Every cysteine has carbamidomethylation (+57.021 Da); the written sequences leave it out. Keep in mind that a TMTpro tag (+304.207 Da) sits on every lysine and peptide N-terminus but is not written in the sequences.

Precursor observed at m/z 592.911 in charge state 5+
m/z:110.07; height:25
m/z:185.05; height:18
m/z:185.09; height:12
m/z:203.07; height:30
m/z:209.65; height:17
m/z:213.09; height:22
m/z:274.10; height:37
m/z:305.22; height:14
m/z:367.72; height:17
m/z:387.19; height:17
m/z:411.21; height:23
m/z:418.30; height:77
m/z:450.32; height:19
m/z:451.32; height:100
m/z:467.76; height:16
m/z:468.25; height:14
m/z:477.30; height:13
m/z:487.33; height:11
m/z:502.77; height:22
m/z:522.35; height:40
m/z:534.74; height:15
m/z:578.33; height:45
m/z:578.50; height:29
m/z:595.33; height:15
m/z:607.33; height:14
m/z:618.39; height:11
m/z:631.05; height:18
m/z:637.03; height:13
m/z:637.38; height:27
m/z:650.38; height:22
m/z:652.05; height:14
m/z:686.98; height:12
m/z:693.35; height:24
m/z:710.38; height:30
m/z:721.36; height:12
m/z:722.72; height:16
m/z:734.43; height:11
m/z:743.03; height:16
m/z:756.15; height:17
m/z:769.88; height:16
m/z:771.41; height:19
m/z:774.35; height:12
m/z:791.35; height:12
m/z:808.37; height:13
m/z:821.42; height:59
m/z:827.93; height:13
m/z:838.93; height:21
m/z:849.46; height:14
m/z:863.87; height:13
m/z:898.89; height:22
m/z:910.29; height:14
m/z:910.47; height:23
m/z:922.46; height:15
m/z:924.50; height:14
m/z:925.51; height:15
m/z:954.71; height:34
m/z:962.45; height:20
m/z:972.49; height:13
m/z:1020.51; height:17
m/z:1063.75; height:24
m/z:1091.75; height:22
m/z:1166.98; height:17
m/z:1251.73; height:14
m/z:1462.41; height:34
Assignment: ICDQISDAVLDAHLQQDPDAK - almost certain, 99%
PTMs: only the fixed ones; Elemental formula: C114[13C]14H208N30[15N]4O43S; Explained intensity: 37%; Protein: S-adenosylmethionine synthase isoform type-2 (MAT2A, P31153); Organism: Homo sapiens; Observed mass: 2959.519 Da; Residues whose order the peaks leave open: I5-V9, L10-Q16
Fragment ions:
110.07 → H immonium
274.10 → int(SDA)
305.22 → intact tag
367.72 → y4 2+
387.19 → int(ISDA)
418.30 → b1
451.32 → y1
522.35 → y2
578.33 → b2
637.38 → y3
693.35 → b3
734.43 → y4
821.42 → b4
827.93 → y12 2+
849.46 → y5

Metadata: The sample originates from Homo sapiens. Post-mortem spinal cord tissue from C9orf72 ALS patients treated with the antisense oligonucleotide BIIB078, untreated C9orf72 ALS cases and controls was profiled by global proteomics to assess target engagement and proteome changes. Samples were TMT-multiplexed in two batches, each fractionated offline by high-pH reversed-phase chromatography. Sample conditions: run type: fraction series; material: spinal cord tissue; extract: high-pH reversed-phase peptide fraction; fraction: 60. The peptides result from digestion with trypsin. Fragmentation by HCD; spectra measured on Orbitrap Astral.